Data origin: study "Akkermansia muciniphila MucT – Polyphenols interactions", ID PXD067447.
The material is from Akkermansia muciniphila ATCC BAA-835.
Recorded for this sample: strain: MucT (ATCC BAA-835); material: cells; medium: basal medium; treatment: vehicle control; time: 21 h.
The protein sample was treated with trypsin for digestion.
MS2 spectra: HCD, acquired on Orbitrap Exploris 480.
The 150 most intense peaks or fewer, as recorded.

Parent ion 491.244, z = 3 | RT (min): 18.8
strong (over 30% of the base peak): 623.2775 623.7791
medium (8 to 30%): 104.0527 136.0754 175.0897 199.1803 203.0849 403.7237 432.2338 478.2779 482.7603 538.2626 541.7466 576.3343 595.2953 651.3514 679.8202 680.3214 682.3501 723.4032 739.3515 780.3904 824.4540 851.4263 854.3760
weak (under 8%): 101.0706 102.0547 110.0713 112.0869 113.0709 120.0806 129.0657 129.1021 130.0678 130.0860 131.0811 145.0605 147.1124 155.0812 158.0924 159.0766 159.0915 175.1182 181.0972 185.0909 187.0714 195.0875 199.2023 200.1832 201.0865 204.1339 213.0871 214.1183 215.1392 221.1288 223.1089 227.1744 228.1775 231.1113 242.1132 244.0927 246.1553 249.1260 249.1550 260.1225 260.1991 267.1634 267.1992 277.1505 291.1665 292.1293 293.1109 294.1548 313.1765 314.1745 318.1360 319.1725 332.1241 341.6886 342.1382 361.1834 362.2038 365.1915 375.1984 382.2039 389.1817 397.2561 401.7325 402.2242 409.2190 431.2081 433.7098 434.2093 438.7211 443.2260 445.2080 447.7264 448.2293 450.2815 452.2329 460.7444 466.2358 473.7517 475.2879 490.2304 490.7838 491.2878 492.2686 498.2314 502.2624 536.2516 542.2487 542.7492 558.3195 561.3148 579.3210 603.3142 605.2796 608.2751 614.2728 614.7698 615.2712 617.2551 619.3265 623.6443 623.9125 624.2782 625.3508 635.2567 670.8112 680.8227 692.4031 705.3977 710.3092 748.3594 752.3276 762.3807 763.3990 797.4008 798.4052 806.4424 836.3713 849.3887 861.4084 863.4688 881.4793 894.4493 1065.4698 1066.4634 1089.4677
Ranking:
1) IIYSERDEFGSR | 98%
PTMs: none; Molecular formula: C64H98N18O22; Calculated monoisotopic mass: 1470.7103 Da; Bonds covered: 9 of 11; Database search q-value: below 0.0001
Assignments: immonium E = 102.0547 | immonium R-17 = 112.0869 | immonium F = 120.0806 | immonium Y = 136.0754 | y1-17 = 158.0924 | y1 = 175.1182 | a2 = 199.1803 | a2 isotope = 200.1832 | b2 = 227.1744 | b2 isotope = 228.1775 | internal FGS = 292.1293 | y3 = 319.1725 | y7^2+ = 433.7098 | y7^2+ isotope = 434.2093 | y4-18 = 448.2293 | y4 = 466.2358 | y8^2+ = 498.2314 | y9^2+ = 541.7466 | y9^2+ isotope = 542.2487 | y9^2+ 2nd isotope = 542.7492 | y10-18^2+ = 614.2728 | y10-18^2+ isotope = 614.7698 | y10-18^2+ 2nd isotope = 615.2712 | y10^2+ = 623.2775 | y10^2+ isotope = 623.7791 | y10^2+ 2nd isotope = 624.2782 | y11-18^2+ = 670.8112 | y11^2+ = 679.8202 | y11^2+ isotope = 680.3214 | y11^2+ 2nd isotope = 680.8227 | y6 = 710.3092 | y7-17 = 849.3887 | y9-17 = 1065.4698
Likely also present: TGTFTLASGK (2+), giving y1 = 147.1124 | b2 = 159.0766 | y2 = 204.1339 | b3 = 260.1225 | y3 = 291.1665 | y4 = 362.2038 | y5 = 475.2879 | y6 = 576.3343 | y7 = 723.4032 | y8 = 824.4540